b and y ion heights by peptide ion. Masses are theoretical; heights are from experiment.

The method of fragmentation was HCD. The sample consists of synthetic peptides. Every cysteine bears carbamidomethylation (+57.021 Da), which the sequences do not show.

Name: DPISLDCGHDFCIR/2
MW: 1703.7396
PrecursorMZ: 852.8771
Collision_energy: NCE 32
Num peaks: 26
175.119 19 y1
213.087 42 b2
288.203 5 y2
326.171 25 b3
413.203 22 b4
448.234 14 y3
452.708 2 y7^2
526.287 6 b5
532.724 17 y8^2
590.237 18 y9^2
595.302 44 y4
641.314 6 b6
646.779 11 y10^2
690.295 56 y11^2
710.329 26 y5
746.837 14 y12^2
795.364 52 y13^2
847.388 21 y6
904.409 36 y7
995.425 6 b9
1064.440 59 y8
1110.452 3 b10
1179.467 82 y9
1292.551 40 y10
1379.583 100 y11
1492.667 14 y12

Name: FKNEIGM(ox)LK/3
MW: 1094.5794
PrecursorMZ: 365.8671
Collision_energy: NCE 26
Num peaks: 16
147.113 7 y1
232.631 1 y4^2
260.132 5 b4^2
260.197 15 y2
276.171 8 b2
289.173 1 y5^2
316.674 1 b5^2
390.214 6 b3
407.232 5 y3
464.254 100 y4
474.763 11 y8^2
519.256 30 b4
577.338 6 y5
689.362 1 b6
706.380 2 y6
820.423 3 y7

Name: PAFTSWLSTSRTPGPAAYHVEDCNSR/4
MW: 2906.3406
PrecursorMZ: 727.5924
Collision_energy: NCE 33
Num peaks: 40
169.097 100 b2
175.119 14 y1
262.151 3 y2
316.166 29 b3
376.194 1 y3
417.213 11 b4
508.714 45 y8^2
536.225 29 y4
590.246 11 y9^2
625.765 7 y10^2
651.252 16 y5
668.338 4 b12^2
673.310 5 y18^3
690.325 4 b6
702.320 14 y19^3
709.810 8 y12^2
740.015 21 y20^3
745.375 6 b14^2
780.294 60 y6
786.847 13 y14^2
793.902 3 b15^2
802.042 20 y21^3
803.409 5 b7
829.420 7 b16^2
831.052 28 y22^3
864.735 27 y23^3
879.362 63 y7
913.758 31 y24^3
937.437 19 y25^3
946.471 4 b18^2
958.937 6 y17^2
1009.461 12 y18^2
1016.421 27 y8
1052.977 41 y19^2
1109.519 28 y20^2
1179.485 7 y9
1202.559 12 y21^2
1246.075 9 y22^2
1250.522 4 y10
1296.598 5 y23^2

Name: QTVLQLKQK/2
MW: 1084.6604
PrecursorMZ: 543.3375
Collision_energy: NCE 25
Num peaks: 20
147.113 42 y1
230.114 54 b2
275.171 33 y2
322.708 5 y5^2
329.182 25 b3
379.250 26 y6^2
403.266 33 y3
428.784 24 y7^2
442.266 16 b4
470.285 9 b8^2
479.308 24 y8^2
516.350 56 y4
570.325 7 b5
644.409 63 y5
683.409 12 b6
757.493 83 y6
811.504 5 b7
856.561 100 y7
939.562 14 b8
957.609 19 y8

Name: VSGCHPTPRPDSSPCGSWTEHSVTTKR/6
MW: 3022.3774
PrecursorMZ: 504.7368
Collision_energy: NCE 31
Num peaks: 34
175.119 22 y1
187.108 14 b2
253.158 2 y4^2
303.214 5 y2
346.208 2 y6^2
353.524 2 y9^3
402.189 1 b11^3
404.262 11 y3
414.738 43 y7^2
415.551 5 y10^3
444.562 3 y11^3
460.210 19 b13^3
479.259 12 y8^2
505.309 31 y4
529.783 81 y9^2
541.219 7 b5
549.263 25 y14^3
602.780 5 b11^2
604.378 19 y5
622.823 70 y10^2
646.296 12 b12^2
666.339 31 y11^2
689.812 61 b13^2
691.410 48 y6
694.849 100 y12^2
739.319 2 b7
774.865 25 y13^2
796.045 2 y21^3
818.354 4 b15^2
823.391 9 y14^2
828.469 29 y7
846.865 7 b16^2
957.511 13 y8
1058.559 10 y9